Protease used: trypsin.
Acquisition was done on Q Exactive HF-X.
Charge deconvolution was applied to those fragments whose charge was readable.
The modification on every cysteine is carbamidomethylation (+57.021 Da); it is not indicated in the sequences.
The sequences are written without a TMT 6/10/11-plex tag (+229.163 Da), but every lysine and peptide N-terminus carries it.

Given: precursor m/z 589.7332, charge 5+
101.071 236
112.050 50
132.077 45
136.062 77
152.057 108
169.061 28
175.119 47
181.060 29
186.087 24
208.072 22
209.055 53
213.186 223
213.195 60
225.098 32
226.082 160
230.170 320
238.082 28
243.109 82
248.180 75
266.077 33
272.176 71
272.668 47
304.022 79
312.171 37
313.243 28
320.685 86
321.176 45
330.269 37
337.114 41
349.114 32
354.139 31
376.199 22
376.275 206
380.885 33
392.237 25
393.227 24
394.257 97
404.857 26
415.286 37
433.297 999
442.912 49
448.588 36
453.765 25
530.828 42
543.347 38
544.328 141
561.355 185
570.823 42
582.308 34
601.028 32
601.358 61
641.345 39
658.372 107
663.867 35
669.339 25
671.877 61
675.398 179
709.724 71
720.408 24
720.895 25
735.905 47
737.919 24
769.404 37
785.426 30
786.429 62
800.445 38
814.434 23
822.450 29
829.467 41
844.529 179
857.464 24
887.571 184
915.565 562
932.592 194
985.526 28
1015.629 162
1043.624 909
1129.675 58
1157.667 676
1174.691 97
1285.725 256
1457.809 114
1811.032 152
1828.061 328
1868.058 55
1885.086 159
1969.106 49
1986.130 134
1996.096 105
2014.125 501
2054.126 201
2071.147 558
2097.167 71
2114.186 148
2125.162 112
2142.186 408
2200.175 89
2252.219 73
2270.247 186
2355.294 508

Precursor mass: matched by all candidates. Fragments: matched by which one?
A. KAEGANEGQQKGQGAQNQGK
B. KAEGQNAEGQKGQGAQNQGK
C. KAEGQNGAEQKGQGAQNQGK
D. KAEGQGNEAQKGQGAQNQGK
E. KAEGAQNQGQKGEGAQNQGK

E; KAEGAQNQGQKGEGAQNQGK.

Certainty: almost certain
Ion assignments: 101.071 is immonium Q; 186.087 is int. QG; 230.170 is tag ion; 243.109 is int. QN; 272.668 is y3-NH3++; 376.275 is y1+; 394.257 is b3++; 415.286 is y2-H2O+; 433.297 is y2+; 543.347 is y3-H2O+; 544.328 is y3-NH3+; 561.355 is y3+; 570.823 is b7-NH3++; 658.372 is y4-NH3+; 671.877 is b9++; 675.398 is y4+; 735.905 is b10++; 737.919 is y10++; 786.429 is y5-NH3+; 844.529 is b4+; 857.464 is y6-NH3+; 887.571 is a5+; 915.565 is b5+; 1015.629 is a6+; 1043.624 is b6+; 1129.675 is a7+; 1157.667 is b7+; 1285.725 is b8+; 1457.809 is y10-NH3+; 1811.032 is b11-NH3+; 1828.061 is b11+; 1868.058 is b12-NH3+; 1885.086 is b12+; 1986.130 is a13+; 2014.125 is b13+; 2054.126 is b14-NH3+; 2071.147 is b14+; 2114.186 is a15+; 2125.162 is b15-NH3+; 2142.186 is b15+; 2252.219 is b16-H2O+; 2270.247 is b16+